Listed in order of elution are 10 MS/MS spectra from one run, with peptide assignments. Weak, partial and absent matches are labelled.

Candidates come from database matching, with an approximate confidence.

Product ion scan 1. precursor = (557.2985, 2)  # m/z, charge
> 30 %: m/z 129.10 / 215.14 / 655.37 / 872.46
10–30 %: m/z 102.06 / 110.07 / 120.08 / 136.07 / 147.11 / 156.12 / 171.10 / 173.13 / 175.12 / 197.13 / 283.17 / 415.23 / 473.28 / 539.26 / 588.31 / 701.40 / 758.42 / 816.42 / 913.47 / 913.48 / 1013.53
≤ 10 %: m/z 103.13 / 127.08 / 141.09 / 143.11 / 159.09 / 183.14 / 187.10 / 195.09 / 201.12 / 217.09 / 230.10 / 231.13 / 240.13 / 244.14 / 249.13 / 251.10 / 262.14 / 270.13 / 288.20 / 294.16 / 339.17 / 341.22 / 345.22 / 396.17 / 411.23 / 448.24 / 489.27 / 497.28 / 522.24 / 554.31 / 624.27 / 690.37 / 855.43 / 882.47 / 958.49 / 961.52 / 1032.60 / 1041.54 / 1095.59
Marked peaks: 473.28: y4, 588.31: y5 +D, 701.40: y6 +L, 816.42: y7 +D, 913.47: y8 +P, 201.12: b2 +TV, 448.24: y8-H2O++
Rank 1: TVPDLDAQVR (near certain)
Chemical formula: C47H80N14O17
Intensity explained: 14%
Measured neutral mass: 1112.582 Da
Specificity: one end was not made by the enzyme

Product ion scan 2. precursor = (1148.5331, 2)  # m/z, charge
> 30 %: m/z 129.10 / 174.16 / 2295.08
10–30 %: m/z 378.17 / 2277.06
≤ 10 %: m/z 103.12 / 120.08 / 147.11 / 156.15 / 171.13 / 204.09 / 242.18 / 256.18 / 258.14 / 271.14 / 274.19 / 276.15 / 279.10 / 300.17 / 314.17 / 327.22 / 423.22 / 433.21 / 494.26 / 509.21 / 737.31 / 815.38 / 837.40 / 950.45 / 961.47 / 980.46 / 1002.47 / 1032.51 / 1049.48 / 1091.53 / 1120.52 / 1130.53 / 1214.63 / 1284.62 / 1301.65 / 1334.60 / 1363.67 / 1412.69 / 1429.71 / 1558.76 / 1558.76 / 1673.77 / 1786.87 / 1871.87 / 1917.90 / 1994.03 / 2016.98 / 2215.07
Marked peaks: 276.15: y2 +EK, 423.22: y3 +F, 494.26: y4 +A, 961.47: y8, 1214.63: y10 +PR, 1301.65: y11 +S, 1429.71: y12 +Q, 1558.76: y13 +E, 1786.87: y15 +ID, 1917.90: y16 +M, 2016.98: y17 +V, 279.10: b2 +YD, 378.17: b3 +V, 509.21: b4 +M, 737.31: b6 +ID, 1334.60: b11, 1673.77: b14 +PNQ, 129.10: y1-H2O, 258.14: y2-H2O, 1284.62: y11-NH3, 1412.69: y12-NH3, 950.45: y16-H2O++, 2295.08: p, 120.08: F immonium
Rank 1: YDVMIDEQSPRPNQQAFEK at M+1 (very likely)
Chemical formula: C99H151N27O34S
Intensity explained: 63%
Measured neutral mass: 2295.052 Da (M+1 peak)

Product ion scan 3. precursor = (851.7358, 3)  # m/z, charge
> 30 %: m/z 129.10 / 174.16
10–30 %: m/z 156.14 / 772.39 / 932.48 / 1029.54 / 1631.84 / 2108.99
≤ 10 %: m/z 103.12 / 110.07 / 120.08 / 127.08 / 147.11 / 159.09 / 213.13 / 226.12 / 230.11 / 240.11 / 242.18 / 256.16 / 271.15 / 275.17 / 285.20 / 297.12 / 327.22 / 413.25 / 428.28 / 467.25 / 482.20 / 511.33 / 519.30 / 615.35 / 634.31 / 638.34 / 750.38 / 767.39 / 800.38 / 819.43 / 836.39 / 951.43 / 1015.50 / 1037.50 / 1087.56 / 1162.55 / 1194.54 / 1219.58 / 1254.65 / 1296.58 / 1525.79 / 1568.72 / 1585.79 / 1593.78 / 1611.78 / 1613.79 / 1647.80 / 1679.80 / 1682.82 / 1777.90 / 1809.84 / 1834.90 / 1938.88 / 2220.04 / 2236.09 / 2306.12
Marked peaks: 519.30: y4, 634.31: y5 +D, 836.39: y7 +SD, 1194.54: y10 +DKD, 1809.84: y15, 1938.88: y16 +E, 2108.99: y18 +GL, 129.10: y1-H2O, 2220.04: y19-NH3, 297.12: b3-H2O, 482.20: b5-H2O
Rank 1: EGQQGLELQMDKDKDSDDSWVK at M+2 (very likely)
Chemical formula: C106H167N29O42S
Intensity explained: 31%
Measured neutral mass: 2552.186 Da (M+2 peak)

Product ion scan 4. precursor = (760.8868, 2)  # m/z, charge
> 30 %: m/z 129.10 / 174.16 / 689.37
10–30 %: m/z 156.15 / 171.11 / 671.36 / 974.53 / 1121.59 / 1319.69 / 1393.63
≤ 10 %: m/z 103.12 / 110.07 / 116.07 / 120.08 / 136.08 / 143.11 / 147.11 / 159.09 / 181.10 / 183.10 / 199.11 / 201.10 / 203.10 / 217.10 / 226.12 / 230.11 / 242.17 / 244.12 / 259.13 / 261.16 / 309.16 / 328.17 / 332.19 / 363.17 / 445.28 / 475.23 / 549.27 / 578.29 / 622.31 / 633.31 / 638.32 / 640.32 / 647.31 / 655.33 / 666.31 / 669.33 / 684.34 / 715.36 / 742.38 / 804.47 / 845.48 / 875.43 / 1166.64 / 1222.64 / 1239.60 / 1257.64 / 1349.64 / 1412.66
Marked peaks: 261.16: y2 +NK, 332.19: y3 +A, 445.28: y4 +I, 845.48: y8, 1121.59: y10 +FE, 1222.64: y11 +T, 1319.69: y12 +P, 129.10: y1-H2O, 120.08: F immonium
Rank 1: EAPTFEESALIANK at M+1 (very likely)
Chemical formula: C67H106N16O24
Intensity explained: 29%
Measured neutral mass: 1519.759 Da (M+1 peak)

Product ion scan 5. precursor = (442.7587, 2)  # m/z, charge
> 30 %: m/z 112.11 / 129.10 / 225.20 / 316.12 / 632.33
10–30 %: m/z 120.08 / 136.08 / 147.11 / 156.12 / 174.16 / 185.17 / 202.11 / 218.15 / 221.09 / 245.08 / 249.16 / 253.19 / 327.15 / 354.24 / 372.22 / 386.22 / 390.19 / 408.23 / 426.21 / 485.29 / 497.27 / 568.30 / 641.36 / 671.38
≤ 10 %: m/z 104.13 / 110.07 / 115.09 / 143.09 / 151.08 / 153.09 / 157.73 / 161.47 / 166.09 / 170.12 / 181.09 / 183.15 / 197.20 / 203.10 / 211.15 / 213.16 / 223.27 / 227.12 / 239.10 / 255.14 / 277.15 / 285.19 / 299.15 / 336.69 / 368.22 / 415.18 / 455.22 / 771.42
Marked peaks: none
Rank 1: not identified
Measured neutral mass: 883.503 Da

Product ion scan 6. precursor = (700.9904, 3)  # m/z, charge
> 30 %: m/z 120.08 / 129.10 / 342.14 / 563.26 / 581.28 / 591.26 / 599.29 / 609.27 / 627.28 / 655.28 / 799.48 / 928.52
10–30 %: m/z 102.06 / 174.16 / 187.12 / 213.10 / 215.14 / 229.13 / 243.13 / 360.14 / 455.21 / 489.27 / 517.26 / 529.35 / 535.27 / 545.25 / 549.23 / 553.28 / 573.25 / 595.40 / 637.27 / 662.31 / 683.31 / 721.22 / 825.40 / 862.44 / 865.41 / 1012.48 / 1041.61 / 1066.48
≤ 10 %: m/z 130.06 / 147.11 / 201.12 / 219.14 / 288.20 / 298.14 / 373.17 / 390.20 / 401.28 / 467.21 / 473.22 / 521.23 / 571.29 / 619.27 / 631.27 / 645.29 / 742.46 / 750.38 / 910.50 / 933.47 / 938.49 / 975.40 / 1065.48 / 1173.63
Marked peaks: 147.11: y1 +K, 390.20: y3 +QD, 489.27: y4 +V, 750.38: y6 +NF, 865.41: y7 +D, 1012.48: y8 +F, 243.13: b2 +LE, 975.40: b8, 129.10: y1-H2O, 373.17: y3-NH3, 215.14: a2, 102.06: E immonium, 120.08: F immonium
Rank 1: LESEDHYTIFDNFVQDK at M+1 (very likely)
Chemical formula: C94H134N22O33
Intensity explained: 14%
Measured neutral mass: 2099.949 Da (M+1 peak)

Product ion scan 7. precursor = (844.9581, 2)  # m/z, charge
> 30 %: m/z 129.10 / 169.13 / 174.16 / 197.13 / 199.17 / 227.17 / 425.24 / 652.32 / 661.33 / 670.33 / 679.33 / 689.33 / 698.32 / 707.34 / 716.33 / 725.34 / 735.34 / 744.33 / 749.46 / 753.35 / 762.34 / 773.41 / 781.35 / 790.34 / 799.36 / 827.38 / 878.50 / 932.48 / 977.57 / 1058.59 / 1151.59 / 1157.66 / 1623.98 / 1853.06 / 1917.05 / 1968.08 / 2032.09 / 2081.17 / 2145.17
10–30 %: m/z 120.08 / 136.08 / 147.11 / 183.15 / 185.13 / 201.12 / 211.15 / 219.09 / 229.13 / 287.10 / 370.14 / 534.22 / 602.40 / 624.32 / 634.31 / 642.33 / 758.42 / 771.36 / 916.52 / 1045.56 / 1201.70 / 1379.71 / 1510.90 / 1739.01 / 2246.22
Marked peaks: 147.11: y1 +K, 679.33: y6, 1151.59: y10, 1379.71: y12 +DL, 197.13: b2 +PV, 425.24: b4 +ID, 129.10: y1-H2O, 624.32: y11-NH3++, 169.13: a2, 136.08: Y immonium
Rank 1: PVIDLPYVIENTTSK (likely)
Measured neutral mass: 1687.902 Da

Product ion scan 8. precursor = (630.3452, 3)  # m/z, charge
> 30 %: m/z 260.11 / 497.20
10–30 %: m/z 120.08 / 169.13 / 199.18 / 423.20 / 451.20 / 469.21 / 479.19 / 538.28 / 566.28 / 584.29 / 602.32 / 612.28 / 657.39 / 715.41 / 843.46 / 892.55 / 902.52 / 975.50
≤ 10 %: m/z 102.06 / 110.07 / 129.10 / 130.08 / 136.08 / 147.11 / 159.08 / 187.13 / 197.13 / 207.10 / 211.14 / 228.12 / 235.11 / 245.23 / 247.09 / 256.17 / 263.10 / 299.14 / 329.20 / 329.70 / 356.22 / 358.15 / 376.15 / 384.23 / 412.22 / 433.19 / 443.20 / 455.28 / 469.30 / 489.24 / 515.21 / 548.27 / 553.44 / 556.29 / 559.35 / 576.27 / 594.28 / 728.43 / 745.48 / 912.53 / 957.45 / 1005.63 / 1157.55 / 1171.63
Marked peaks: 147.11: y1 +K, 657.39: y6, 329.20: y6++, 728.43: y7 +A, 843.46: y8 +D, 538.28: y10++ +TM, 356.22: b3 +LIE, 455.28: b4 +V, 602.32: b5 +M(+15.99), 715.41: b6 +L, 129.10: y1-H2O, 199.18: a2, 102.06: E immonium, 329.70: y6++ isotope
Rank 1: LIEVM(+15.99)LPTMDAPSNLVK at M+2 (very likely)
Chemical formula: C83H143N19O26S2
Intensity explained: 20%
Measured neutral mass: 1888.014 Da (M+2 peak)

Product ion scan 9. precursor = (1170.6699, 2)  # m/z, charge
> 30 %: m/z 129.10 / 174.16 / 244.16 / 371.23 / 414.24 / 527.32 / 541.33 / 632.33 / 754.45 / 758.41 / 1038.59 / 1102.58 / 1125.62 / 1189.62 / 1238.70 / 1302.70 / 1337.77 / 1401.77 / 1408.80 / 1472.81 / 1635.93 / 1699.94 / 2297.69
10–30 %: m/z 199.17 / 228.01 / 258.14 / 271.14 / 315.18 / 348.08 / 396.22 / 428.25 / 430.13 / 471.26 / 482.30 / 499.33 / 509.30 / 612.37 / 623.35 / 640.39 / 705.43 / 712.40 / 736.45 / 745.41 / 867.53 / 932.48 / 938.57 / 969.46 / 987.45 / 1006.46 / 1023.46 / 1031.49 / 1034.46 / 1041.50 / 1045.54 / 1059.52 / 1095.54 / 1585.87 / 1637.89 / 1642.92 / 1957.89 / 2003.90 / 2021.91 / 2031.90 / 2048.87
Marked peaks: 1102.58: y10, 1189.62: y11 +S, 1302.70: y12 +L, 1401.77: y13 +V, 1472.81: y14 +A, 1642.92: y16 +GI, 1699.94: y17 +G, 371.23: b4, 754.45: b9, 867.53: b10 +I, 938.57: b11 +A, 129.10: y1-H2O, 414.24: y4-H2O, 258.14: internal-ISG
Rank 1: IISGLGVGGIAVLSPMLISETSPK at M+1 (very likely)
Chemical formula: C105H183N25O32S
Intensity explained: 35%
Measured neutral mass: 2339.325 Da (M+1 peak)

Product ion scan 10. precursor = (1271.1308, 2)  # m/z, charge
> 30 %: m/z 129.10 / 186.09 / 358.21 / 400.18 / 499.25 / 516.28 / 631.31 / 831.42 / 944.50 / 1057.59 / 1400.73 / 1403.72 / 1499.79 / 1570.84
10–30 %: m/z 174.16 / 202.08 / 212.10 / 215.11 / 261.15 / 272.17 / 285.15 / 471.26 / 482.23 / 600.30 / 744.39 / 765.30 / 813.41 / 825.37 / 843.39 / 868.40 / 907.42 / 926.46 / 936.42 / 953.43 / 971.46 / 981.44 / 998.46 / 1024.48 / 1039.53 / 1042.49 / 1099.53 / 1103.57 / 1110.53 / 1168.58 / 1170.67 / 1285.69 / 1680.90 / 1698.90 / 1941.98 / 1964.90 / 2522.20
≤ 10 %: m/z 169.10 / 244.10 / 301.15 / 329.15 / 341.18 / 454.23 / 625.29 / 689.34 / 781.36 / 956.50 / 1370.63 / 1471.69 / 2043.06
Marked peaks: 358.21: y3 +PNK, 516.28: y5 +GT, 631.31: y6 +D, 744.39: y7 +L, 831.42: y8 +S, 944.50: y9 +L, 1057.59: y10 +L, 1170.67: y11 +L, 1285.69: y12 +D, 1400.73: y13 +D, 1499.79: y14 +V, 1570.84: y15 +A, 1698.90: y16 +Q, 1941.98: y18 +N(+0.98)Q, 2043.06: y19 +T, 186.09: b2 +AN, 285.15: b3 +V, 400.18: b4 +D, 499.25: b5 +V, 600.30: b6 +T, 843.39: b8 +N(+0.98)Q, 971.46: b9 +Q, 1042.49: b10 +A, 129.10: y1-H2O, 341.18: y3-NH3, 813.41: y8-H2O, 1680.90: y16-H2O, 482.23: b5-NH3, 825.37: b8-H2O, 953.43: b9-H2O, 1024.48: b10-H2O, 471.26: a5, 212.10: internal-PN, 329.15: internal-NVD
Rank 1: ANVDVTN(+0.98)QQAVDDLLLSLDGTPNK (likely) / ANVDVTNQ(+0.98)QAVDDLLLSLDGTPNK (long shot)
Localization is not certain.
Measured neutral mass: 2540.247 Da

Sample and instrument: Proteolysis: trypsin.